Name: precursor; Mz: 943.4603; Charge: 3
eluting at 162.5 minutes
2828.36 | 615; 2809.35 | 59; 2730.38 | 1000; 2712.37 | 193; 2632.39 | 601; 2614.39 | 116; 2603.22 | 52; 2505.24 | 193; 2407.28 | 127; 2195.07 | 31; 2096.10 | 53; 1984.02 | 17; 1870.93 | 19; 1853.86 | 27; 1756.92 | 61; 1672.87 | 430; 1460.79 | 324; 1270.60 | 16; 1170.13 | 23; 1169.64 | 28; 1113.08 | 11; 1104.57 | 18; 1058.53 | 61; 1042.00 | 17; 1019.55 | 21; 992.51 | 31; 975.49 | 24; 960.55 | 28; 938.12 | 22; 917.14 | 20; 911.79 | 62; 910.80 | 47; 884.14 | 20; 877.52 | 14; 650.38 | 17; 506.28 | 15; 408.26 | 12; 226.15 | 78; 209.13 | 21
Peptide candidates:
  KPS[Phospho]LQLLDT[Phospho]PDGLRDLGTLELMSR [0.98]
PTMs: phosphorylation on S3 and phosphorylation on T9 | Molecular formula: C115H200N32O44P2S | Intensity explained: 45% | Backbone bonds with an ion: 7 of 23 | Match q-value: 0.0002 | Protein match: Synaptotagmin-12-like (LOC113043202, A0A6P6JEJ3) | Residues: 95-118 | Neutral mass: 2827.359 Da | Order taken from the database: K1-P2, S3-Q5, L6-D8, P10-D11, G12-D15, L16-E20, L21-R24
Matched peaks:
ion	m/z
b2-NH3	209.13
b2	226.15
b4-H3PO4	408.26
y4	506.28
b8-H3PO4	877.52
p-H3PO4^3+	910.80
b8	975.49
y18-H3PO4^2+	992.51
y9	1019.55
b9-H3PO4	1058.53
b11-H3PO4	1270.60
y13	1460.79
y15	1672.87
y16	1853.86
y17-H3PO4	1870.93
y18-H3PO4	1984.02
y19	2195.07
y22-H3PO4	2505.24
y22	2603.22
p	2828.36

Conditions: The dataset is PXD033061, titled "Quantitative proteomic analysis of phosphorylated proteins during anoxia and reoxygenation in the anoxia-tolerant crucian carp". Species of origin: Carassius carassius. Brain tissue lysed, acetone-precipitated, reduced, alkylated and trypsin-digested; phosphopeptides enriched on TiO2; nano-LC C18 50 cm, 180 min gradient; Q Exactive data-dependent top-10 HCD, label-free quantitation. The proteins were cleaved with trypsin. Spectrometer: Q Exactive.